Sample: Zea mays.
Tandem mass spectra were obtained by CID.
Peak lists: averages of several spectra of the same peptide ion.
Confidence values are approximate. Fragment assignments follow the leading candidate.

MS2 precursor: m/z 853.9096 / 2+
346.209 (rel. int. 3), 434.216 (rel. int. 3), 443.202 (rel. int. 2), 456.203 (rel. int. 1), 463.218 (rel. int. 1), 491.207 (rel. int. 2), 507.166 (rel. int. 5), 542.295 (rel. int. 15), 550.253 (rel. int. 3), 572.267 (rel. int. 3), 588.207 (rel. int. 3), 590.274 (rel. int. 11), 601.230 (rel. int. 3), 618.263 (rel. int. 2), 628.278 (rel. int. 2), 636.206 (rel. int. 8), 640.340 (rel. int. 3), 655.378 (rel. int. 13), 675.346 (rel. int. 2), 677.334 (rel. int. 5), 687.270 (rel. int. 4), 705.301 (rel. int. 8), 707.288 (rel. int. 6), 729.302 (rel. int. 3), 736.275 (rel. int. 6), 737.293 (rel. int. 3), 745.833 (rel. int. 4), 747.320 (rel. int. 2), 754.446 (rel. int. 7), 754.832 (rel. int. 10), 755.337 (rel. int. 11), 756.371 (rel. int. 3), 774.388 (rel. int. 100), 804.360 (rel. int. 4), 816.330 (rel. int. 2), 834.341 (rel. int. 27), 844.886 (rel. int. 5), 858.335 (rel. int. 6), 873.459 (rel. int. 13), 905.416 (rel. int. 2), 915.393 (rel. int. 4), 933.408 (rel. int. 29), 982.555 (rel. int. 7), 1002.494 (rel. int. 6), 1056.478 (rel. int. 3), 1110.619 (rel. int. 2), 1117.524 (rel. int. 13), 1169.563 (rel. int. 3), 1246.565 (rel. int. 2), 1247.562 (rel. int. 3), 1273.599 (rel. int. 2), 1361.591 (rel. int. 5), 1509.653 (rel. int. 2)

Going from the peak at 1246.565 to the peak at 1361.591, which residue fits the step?
Peak-to-peak difference 115.026; matches aspartate (D), residue mass 115.027.

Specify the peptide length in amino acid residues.
16 residues.

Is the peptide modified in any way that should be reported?
None.

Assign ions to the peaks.
346.209 → b3
434.216 → y4
456.203 → int. PSGVD
491.207 → int. VFDE
507.166 → int. FDED
550.253 → y11-H2O^2
572.267 → b5-H2O
590.274 → b5
677.334 → y7
705.301 → b6
745.833 → y14-H2O^2
754.832 → y14^2
755.337 → y14^2 13C
756.371 → y8-H2O
774.388 → y8
804.360 → y15^2
816.330 → b7-H2O
834.341 → b7
844.886 → precursor-H2O^2
873.459 → y9
905.416 → a8
915.393 → b8-H2O
933.408 → b8
1002.494 → y10
1246.565 → y12
1247.562 → y12 13C
1273.599 → b12
1361.591 → y13

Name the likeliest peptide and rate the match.
VVFDEDEVPSGVDATK
Confidence in the match: 99%

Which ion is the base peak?
The ion at m/z 774.388 is y8, corresponding to the last 8 residues (PSGVDATK), charge 1+.

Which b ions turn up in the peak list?
b3, b5, b6, b7, b8 and b12.

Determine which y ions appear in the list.
y4, y7, y8, y9, y10, y12, y13, y14 and y15.

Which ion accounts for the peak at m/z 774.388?
You are looking at y8 at m/z 774.388, which corresponds to the last 8 residues (PSGVDATK), charge 1+.